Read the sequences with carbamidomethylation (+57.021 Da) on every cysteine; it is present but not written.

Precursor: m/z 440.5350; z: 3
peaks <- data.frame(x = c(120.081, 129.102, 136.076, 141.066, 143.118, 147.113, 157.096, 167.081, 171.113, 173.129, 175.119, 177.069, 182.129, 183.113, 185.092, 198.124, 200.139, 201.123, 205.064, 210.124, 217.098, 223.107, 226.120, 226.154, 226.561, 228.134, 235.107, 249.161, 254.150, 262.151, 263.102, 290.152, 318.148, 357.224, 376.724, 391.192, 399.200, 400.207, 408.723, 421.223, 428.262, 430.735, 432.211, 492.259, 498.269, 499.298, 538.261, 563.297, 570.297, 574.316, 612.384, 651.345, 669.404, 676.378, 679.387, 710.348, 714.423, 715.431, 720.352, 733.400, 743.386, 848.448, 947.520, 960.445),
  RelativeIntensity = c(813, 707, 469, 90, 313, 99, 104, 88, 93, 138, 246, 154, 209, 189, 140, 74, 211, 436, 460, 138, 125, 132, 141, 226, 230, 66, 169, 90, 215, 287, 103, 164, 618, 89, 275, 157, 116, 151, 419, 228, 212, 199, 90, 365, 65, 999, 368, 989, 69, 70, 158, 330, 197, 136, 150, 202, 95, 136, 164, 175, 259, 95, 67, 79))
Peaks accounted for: 147.113 y1; 399.200 y3; 498.269 y4; 710.348 y6; 960.445 y8; 263.102 b2; 129.102 y1-H2O; 235.107 a2; 120.081 imm. F; 136.076 imm. Y
What it could be: {"FDPSYPDVHDK": "very likely, 85%"}
Mods: none | Chemical formula: C60H82N14O20 | Share of listed intensity explained: 19% | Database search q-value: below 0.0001

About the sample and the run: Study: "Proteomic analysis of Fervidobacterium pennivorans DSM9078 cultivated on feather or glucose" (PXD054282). The sample was obtained from Fervidobacterium pennivorans DSM 9078. The sample: strain: DSM 9078; genome: CP003260. Proteins were cut into peptides with trypsin. Instrument used: Orbitrap Exploris 480.